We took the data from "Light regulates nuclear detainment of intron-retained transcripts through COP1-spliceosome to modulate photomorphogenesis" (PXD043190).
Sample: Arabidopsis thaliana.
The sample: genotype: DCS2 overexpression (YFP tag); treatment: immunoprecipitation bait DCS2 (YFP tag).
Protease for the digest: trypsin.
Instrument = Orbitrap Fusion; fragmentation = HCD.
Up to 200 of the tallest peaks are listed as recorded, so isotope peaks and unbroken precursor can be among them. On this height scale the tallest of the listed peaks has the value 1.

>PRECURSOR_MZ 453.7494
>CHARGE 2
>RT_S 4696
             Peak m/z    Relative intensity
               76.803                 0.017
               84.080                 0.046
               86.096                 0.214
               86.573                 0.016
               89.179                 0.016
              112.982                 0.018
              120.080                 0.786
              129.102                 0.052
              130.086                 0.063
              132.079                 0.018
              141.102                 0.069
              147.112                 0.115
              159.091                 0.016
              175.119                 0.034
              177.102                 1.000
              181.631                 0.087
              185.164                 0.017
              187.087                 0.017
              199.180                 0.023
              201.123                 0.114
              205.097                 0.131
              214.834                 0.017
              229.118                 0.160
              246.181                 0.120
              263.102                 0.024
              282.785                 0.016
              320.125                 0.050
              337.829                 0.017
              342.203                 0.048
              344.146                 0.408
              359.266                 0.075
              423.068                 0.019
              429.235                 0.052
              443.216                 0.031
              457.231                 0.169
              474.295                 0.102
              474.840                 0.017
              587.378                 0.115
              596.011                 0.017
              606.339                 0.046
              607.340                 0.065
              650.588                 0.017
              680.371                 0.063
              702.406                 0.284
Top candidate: GFDIDLVK [99%]
Chemical formula: C42H67N9O13
Precursor mass error: -1.7 ppm
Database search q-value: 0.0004
Order not shown by the fragments: G1-F2
Interpreted peaks: 147.112 is y1+; 246.181 is y2+; 359.266 is y3+; 474.295 is y4+; 587.378 is y5+; 702.406 is y6+; 205.097 is b2+; 320.125 is b3+; 129.102 is y1-H2O+; 130.086 is y1-NH3+; 187.087 is b2-H2O+; 177.102 is a2+; 201.123 is internal-DI-CO; 229.118 is internal-DI; 263.102 is internal-FD; 342.203 is internal-IDL; 344.146 is internal-DID; 457.231 is internal-DIDL; 84.080 is immonium K-NH3; 86.096 is immonium L/I; 120.080 is immonium F